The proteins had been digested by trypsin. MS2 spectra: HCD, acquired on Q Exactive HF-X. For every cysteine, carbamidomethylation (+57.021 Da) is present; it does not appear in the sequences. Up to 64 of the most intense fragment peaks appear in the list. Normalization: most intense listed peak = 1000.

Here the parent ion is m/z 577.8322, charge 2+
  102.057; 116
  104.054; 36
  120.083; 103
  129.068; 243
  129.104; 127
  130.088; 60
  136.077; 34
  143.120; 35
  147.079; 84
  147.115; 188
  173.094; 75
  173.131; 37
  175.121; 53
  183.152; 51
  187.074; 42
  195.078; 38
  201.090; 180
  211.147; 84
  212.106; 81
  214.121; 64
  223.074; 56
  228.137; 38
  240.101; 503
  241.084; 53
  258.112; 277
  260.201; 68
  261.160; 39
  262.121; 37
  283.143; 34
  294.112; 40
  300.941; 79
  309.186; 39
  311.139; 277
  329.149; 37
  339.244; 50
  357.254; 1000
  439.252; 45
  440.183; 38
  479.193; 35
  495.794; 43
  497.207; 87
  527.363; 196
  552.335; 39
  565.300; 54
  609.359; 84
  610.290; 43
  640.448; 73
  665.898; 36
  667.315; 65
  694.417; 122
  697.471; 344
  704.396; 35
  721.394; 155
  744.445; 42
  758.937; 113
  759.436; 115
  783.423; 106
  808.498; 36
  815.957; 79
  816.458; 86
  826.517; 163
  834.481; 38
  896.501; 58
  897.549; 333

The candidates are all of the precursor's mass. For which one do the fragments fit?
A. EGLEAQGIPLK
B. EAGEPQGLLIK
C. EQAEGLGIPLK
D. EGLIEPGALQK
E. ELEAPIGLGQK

Choice C (EQAEGLGIPLK).

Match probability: 99%
Fragment assignments: [(147.115, "y1"), (260.201, "y2"), (357.254, "y3"), (527.363, "y5"), (640.448, "y6"), (697.471, "y7"), (826.517, "y8"), (897.549, "y9"), (258.112, "b2"), (329.149, "b3"), (129.104, "y1-H2O"), (130.088, "y1-NH3"), (339.244, "y3-H2O"), (808.498, "y8-H2O"), (240.101, "b2-H2O"), (241.084, "b2-NH3"), (311.139, "b3-H2O"), (440.183, "b4-H2O"), (497.207, "b5-H2O"), (610.290, "b6-H2O"), (667.315, "b7-H2O"), (102.057, "a1"), (173.094, "int. AE-CO"), (183.152, "int. IP-CO"), (187.074, "int. EG"), (201.090, "int. AE"), (211.147, "int. IP"), (228.137, "int. GLG")]
Probably mixed in: RVNEGLNIIGVTTSTR (3+), giving y1 175.121, y5 565.300, y7 721.394, b7 783.423, y8 834.481, b8 896.501